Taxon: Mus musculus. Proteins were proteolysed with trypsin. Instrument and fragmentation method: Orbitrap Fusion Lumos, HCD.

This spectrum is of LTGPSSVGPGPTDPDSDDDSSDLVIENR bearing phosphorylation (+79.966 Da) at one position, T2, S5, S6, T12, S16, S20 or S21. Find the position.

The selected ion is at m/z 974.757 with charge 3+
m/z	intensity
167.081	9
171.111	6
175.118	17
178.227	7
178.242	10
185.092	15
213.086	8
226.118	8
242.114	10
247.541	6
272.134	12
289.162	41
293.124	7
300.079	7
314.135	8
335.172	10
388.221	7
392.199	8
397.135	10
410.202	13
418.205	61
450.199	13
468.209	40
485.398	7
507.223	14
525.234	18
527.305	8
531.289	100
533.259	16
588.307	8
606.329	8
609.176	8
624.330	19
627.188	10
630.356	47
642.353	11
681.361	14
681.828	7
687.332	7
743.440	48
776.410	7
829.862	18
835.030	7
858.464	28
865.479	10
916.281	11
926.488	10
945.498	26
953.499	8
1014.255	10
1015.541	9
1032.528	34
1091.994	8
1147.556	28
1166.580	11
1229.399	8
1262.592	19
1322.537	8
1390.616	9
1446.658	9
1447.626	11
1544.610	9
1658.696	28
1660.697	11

The modification lies on S16, hence LTGPSSVGPGPTDPDS[+79.9663]DDDSSDLVIENR. There is a fit between b13 at 1166.580 and y13 at 1544.610 and S16, and none between b13 at 1166.580 and y13 at 1544.610 and T12. y9 at 1032.528, y10 at 1147.556 and y11 at 1262.592 can be explained by S16 but not by S20. S16 fits y8 at 945.498, y9 at 1032.528 and y10 at 1147.556; the alternative, S21, fails to.

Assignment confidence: 0.98
Fragment assignments:
m/z 167.081: int PS-H2O
m/z 175.118: y1
m/z 185.092: int PS
m/z 213.086: int DP
m/z 242.114: int GPS
m/z 272.134: y2-NH3
m/z 289.162: y2
m/z 314.135: int PTD
m/z 418.205: y3
m/z 468.209: int PGPTD
m/z 531.289: y4
m/z 624.330: b7-H2O
m/z 630.356: y5
m/z 642.353: b7
m/z 681.361: b8-H2O
m/z 743.440: y6
m/z 829.862: y15-H3PO4++
m/z 858.464: y7
m/z 945.498: y8
m/z 1032.528: y9
m/z 1147.556: y10
m/z 1166.580: b13
m/z 1262.592: y11
m/z 1544.610: y13
m/z 1658.696: y15-H3PO4